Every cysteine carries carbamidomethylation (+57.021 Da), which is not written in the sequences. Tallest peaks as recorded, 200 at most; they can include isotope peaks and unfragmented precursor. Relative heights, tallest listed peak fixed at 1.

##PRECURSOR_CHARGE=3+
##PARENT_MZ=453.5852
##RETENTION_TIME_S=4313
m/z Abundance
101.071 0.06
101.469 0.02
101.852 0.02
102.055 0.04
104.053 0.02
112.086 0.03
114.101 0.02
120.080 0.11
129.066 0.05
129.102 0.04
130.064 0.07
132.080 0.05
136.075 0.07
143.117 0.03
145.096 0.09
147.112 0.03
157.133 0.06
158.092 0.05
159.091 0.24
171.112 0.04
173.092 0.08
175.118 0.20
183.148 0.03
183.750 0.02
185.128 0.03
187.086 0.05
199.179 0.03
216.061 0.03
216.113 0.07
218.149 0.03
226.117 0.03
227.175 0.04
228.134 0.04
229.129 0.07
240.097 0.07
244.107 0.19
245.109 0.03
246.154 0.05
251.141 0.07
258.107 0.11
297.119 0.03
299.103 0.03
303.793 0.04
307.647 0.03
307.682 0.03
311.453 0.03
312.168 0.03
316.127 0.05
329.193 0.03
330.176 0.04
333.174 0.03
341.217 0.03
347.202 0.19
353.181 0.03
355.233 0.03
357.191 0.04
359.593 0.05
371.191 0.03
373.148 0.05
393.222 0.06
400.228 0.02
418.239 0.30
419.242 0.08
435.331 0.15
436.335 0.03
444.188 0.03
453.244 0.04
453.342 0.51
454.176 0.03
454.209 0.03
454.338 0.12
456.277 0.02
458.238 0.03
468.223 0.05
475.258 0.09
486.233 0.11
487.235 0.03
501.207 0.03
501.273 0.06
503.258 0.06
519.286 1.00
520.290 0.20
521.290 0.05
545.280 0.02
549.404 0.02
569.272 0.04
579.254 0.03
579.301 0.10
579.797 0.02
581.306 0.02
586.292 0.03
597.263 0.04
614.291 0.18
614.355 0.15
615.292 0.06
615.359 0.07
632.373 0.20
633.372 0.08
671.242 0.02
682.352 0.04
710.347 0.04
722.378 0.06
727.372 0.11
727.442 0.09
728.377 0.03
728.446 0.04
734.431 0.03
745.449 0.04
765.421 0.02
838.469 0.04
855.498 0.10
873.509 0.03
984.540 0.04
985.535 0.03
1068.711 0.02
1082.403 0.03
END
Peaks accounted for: 175.118: y1, 246.154: y2, 347.202: y3, 418.239: y4, 519.286: y5, 632.373: y6, 745.449: y7, 873.509: y8, 171.112: b2, 357.191: b3, 486.233: b4, 614.291: b5, 727.372: b6, 158.092: y1-NH3, 229.129: y2-NH3, 330.176: y3-NH3, 400.228: y4-H2O, 501.273: y5-H2O, 251.141: y5-H2O^2+, 614.355: y6-H2O, 307.682: y6-H2O^2+, 727.442: y7-H2O, 855.498: y8-H2O, 984.540: y9-H2O, 468.223: b4-H2O, 597.263: b5-NH3, 710.347: b6-NH3, 143.117: a2, 329.193: a3, 458.238: a4, 586.292: a5, 145.096: internal TA-CO, 173.092: internal TA, 199.179: internal LL-CO, 216.113: internal GW-CO, 227.175: internal LL, 240.097: internal EQ-H2O, 244.107: internal GW, 258.107: internal EQ, 316.127: internal WE, 353.181: internal EQL-H2O, 355.233: internal QLL, 371.191: internal EQL, 373.148: internal GWE, 444.188: internal WEQ, 456.277: internal QLLT, 501.207: internal GWEQ, 101.071: Q immonium, 102.055: E immonium, 112.086: R-NH3 immonium, 159.091: W immonium, 245.109: internal GW isotope, 419.242: y4 isotope, 487.235: b4 isotope, 520.290: y5 isotope, 521.290: y5 2nd isotope, 615.292: b5 isotope, 615.359: y6-H2O isotope, 633.372: y6 isotope, 728.377: b6 isotope, 728.446: y7-H2O isotope, 985.535: y9-H2O isotope
Match: IGWEQLLTATAR
Match confidence: almost certain
Formula: C61H99N17O18
Precursor mass error: -1.2 ppm
Explained intensity: 66%
Bond coverage: 10 of 11
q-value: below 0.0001
From protein: Alpha-actinin-1-like (LOC116297027, A0A6P8HXB0)
Protein positions: 703-714
Observed mass: 1357.734 Da

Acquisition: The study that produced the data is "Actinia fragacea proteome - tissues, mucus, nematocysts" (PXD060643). Derived from Actinia fragacea. Protease: trypsin. MS used: Q Exactive HF.